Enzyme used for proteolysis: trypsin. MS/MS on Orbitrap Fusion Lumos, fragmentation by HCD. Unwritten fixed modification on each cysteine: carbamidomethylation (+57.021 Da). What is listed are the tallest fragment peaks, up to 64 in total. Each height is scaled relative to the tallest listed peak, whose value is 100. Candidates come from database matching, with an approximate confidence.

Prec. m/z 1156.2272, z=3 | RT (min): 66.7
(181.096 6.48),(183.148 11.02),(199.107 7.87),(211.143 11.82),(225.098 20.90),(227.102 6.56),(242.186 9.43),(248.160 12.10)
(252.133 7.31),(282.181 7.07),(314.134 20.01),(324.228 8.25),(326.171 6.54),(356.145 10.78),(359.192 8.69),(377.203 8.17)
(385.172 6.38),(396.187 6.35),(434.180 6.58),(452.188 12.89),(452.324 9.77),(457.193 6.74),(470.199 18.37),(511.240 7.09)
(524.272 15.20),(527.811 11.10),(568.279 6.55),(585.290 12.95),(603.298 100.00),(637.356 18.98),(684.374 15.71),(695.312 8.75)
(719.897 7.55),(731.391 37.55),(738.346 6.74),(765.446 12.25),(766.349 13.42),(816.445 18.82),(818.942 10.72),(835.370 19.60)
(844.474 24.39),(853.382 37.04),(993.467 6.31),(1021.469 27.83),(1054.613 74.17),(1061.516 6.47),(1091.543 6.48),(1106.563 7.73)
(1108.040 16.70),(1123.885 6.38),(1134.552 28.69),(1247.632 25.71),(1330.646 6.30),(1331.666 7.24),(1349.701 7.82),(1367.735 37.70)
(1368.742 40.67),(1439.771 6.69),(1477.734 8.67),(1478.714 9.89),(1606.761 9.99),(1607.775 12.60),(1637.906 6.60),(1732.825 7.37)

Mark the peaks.
248.160 y2, 377.203 y3, 603.298 y5, 731.391 y6, 844.474 y7, 1054.613 y9, 527.811 y9^2, 1367.735 y12, 684.374 y12^2, 719.897 y13^2, 818.942 y15^2, 225.098 b2, 470.199 b5, 695.312 b7, 766.349 b8, 853.382 b9, 1021.469 b11, 511.240 b11^2, 1134.552 b12, 1247.632 b13, 1477.734 b15, 1606.761 b16, 359.192 y3-H2O, 585.290 y5-H2O, 1061.516 y20-H3PO4^2, 452.188 b5-H2O, 835.370 b9-H2O, 1331.666 b14-NH3, 1732.825 b18-H3PO4, 993.467 a11, 1106.563 a12, 181.096 internal-PT-H2O, 183.148 internal-PI-CO, 199.107 internal-PT, 211.143 internal-PI, 227.102 internal-PE, 242.186 internal-LK, 282.181 internal-PAL, 314.134 internal-PTD, 324.228 internal-PIL, 326.171 internal-DPI, 356.145 internal-PEE, 385.172 internal-APTD, 452.324 internal-PILK, 457.193 internal-PEET, 524.272 internal-PTDPI, 637.356 internal-PTDPIL, 1368.742 y12 isotope, 1607.775 b16 isotope

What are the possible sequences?
HSGTSPQASPALLTEEGS(+79.97)PTAPTDPILKPEETK
Assignment confidence: 0.98

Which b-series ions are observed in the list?
b2, b5, b7, b8, b9, b11, b12, b13, b15 and b16.

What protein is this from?
Serine/threonine-protein kinase LMTK2 (Lmtk2, Q3TYD6), residues 780 to 812.